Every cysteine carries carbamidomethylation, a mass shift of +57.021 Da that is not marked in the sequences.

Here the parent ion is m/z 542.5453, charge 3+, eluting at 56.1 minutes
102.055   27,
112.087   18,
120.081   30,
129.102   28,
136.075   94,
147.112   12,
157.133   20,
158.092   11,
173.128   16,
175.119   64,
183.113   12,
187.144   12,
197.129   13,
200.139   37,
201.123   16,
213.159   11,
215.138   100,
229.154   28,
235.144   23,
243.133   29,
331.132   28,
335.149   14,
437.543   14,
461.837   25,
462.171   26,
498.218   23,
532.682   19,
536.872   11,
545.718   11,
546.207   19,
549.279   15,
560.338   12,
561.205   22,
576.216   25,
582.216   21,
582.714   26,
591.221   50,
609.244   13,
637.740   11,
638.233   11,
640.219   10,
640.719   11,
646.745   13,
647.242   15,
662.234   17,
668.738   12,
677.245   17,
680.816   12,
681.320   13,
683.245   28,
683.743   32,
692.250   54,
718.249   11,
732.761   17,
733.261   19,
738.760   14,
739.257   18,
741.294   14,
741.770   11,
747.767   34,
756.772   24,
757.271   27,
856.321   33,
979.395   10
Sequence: LESDVSAQMEYCR + a calcium ion in place of two protons (+37.947 Da) (site open)
Est. probability: 90%
Precursor neutral mass: 1624.614 Da
Peak annotations:
mz,ion
102.055,imm E
112.087,imm R-NH3
136.075,imm Y
158.092,y1-NH3
175.119,y1
215.138,a2
243.133,b2
335.149,y2
461.837,y11+++
462.171,y11+++ iso1
536.872,p-NH3+++
609.244,y4-H2O
640.219,y10-NH3++
640.719,y10-NH3++ iso1
683.245,y11-H2O++
683.743,y11-NH3++
692.250,y11++
747.767,y12-H2O++
756.772,y12++
757.271,y12++ iso1

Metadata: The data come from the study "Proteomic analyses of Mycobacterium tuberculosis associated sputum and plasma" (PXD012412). Species listed for the study: Mycobacterium tuberculosis and Homo sapiens. Recorded for this sample: material: blood plasma; extract: FASP tryptic digest. The proteins underwent trypsin digestion. MS instrument: Q Exactive | fragmentation: HCD.